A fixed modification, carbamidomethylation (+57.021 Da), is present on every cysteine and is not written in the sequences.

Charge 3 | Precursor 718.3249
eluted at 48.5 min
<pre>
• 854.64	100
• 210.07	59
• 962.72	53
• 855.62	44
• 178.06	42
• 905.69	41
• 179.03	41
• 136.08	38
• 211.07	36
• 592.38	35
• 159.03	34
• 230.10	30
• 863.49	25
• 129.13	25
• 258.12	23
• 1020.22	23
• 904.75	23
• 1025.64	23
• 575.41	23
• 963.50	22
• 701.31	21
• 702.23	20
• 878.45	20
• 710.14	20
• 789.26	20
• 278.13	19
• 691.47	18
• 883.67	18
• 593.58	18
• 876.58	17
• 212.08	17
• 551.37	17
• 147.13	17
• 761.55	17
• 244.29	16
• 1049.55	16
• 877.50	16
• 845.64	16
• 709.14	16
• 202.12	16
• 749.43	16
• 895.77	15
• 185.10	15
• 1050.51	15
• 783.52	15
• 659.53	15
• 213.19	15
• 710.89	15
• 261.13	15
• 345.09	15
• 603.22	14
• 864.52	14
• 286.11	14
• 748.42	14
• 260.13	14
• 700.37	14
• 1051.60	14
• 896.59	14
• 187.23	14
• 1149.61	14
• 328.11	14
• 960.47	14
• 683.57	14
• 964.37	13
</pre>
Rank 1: NDDTPNRQYWDEDLLMK, firm, 99%
Modified residues: none
Molecular formula: C92H137N25O33S
Monoisotopic mass: 2151.9531 Da
Mass error: -0.1 ppm
Intensity explained: 33%
Backbone bonds with an ion: 9 of 16
Neutral mass: 2151.953 Da
Stretches of unproven order: P5-Y9, E12-L15
Fragment annotation:
854.64: y13^2
962.72: y15^2
136.08: Imm-Y
159.03: Imm-W
230.10: b2
863.49: y7
129.13: y1-H2O
1020.22: y16^2
278.13: y2
147.13: y1
1049.55: y8
202.12: a2
261.13: y2-NH3
345.09: b3
864.52: y7 isotope
748.42: y6
260.13: y2-H2O
328.11: b3-NH3

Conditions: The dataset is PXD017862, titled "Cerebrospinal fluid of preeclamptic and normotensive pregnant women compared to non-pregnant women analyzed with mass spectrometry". The sample analysed here came from Homo sapiens. CSF (1 mL) taken before anesthetic administration, centrifuged within one hour, stored at -80 °C; label-free LC-MS/MS on an Orbitrap Fusion Lumos. Conditions of this sample: material: cerebrospinal fluid; clinical group: preeclampsia. Digestion enzyme: trypsin. The experiment used Orbitrap Fusion Lumos as its mass spectrometer. Expect fragment mass errors of up to 0.5 m/z.